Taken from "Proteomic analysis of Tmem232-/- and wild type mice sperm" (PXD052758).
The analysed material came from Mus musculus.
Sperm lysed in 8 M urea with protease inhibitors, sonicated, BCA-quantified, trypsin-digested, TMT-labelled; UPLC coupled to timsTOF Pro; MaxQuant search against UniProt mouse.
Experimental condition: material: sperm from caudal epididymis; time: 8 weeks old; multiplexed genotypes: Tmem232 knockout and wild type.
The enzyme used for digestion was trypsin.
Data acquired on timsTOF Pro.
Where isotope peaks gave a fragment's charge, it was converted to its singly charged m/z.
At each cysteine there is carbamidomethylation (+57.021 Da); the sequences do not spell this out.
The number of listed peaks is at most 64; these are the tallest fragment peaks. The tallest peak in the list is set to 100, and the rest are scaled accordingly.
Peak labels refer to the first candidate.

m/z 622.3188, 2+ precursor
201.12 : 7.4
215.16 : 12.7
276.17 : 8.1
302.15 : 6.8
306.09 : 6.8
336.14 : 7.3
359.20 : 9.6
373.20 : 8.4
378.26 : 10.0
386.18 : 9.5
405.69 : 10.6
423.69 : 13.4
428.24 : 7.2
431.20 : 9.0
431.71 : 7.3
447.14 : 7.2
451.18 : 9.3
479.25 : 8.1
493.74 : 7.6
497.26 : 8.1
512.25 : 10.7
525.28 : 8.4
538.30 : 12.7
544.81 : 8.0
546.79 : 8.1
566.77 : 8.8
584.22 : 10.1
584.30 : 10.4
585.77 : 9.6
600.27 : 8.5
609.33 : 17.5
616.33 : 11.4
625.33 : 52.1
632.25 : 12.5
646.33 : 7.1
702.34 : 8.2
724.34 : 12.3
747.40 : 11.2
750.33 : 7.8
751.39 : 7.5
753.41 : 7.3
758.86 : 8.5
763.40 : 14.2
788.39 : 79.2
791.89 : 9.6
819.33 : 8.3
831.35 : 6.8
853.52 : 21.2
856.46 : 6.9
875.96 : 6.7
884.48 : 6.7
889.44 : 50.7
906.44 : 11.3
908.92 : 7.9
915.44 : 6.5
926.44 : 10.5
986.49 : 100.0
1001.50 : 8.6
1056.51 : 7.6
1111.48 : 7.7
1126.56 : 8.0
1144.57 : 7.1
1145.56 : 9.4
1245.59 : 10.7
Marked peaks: {"y_4+": 538.30, "y_5+ +S": 625.33, "y_6+ +Y": 788.39, "y_7+ +T": 889.44, "y_8+ +P": 986.49, "y_10+ +SA": 1144.57, "y_10-H2O+": 1126.56}
Candidates, best first:
1) VSAPTYSIYSR, probability 0.99
Mods: none | Chemical formula: C56H86N14O18 | Calculated monoisotopic mass: 1242.6245 Da | Precursor mass error: -1.1 ppm | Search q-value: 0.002 | Source protein: Ciliary microtubule associated protein 1B (Cimap1b, Q5M8M2) | Location: 158-168 | Stretches of unproven order: S2-A3, I8-R11